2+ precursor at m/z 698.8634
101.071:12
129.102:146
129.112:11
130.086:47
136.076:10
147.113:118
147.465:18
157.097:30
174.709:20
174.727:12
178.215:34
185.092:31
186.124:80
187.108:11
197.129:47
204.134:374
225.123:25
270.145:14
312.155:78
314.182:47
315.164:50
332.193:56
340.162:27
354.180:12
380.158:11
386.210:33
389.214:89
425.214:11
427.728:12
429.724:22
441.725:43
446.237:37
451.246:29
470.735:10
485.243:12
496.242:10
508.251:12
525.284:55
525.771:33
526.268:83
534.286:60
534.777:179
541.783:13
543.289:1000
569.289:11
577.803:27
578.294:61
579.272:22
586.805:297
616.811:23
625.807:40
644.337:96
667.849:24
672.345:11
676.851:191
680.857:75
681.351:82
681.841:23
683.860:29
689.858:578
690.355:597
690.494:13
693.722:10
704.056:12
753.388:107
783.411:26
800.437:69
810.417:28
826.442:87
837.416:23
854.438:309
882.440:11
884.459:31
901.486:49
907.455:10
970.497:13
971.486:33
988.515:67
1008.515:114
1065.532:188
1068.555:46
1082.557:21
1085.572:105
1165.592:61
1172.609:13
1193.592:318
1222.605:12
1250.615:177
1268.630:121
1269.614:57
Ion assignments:
147.11	y1
204.13	y2
332.19	y3
389.21	y4
446.24	y5
543.29	y6
644.34	y7
800.44	y8
901.49	y9
451.25	y9²⁺
988.52	y10
1085.57	y11
1172.61	y12
586.81	y12²⁺
225.12	b2
312.16	b3
496.24	b5
753.39	b7
854.44	b8
1008.52	b10
1065.53	b11
1193.59	b12
1250.62	b13
625.81	b13²⁺
129.10	y1-H2O
130.09	y1-NH3
186.12	y2-H2O
187.11	y2-NH3
314.18	y3-H2O
315.16	y3-NH3
526.27	y6-NH3
783.41	y8-NH3
884.46	y9-NH3
971.49	y10-NH3
534.29	y11-H2O²⁺
534.78	y11-NH3²⁺
577.80	y12-H2O²⁺
578.29	y12-NH3²⁺
579.27	b6-H2O
837.42	b8-NH3
616.81	b13-H2O²⁺
197.13	a2
826.44	a8
1165.59	a12
1222.61	a13
689.86	precursor-H2O²⁺
690.36	precursor-NH3²⁺
157.10	internal SP-CO
185.09	internal SP
340.16	internal PGGQ
101.07	immonium Q
129.11	immonium R
Candidates, best first:
1) [Gln->pyro-Glu]-QISPSTRTPGGQGK (99%)
Mods: cyclisation to pyroglutamate on the N-terminus; Chemical formula: C58H97N19O21; Theoretical neutral mass: 1395.7106 Da; Precursor mass error: +1.1 ppm; Explained intensity: 84%; Backbone bonds with an ion: 12 of 13; Residues whose order the peaks leave open: Q1-I2

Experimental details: Conditions of this sample: run type: standard; material: synthetic tryptic peptide pool. The instrument was Orbitrap Fusion ETD, and the fragmentation method was HCD. The sample consists of synthetic peptides.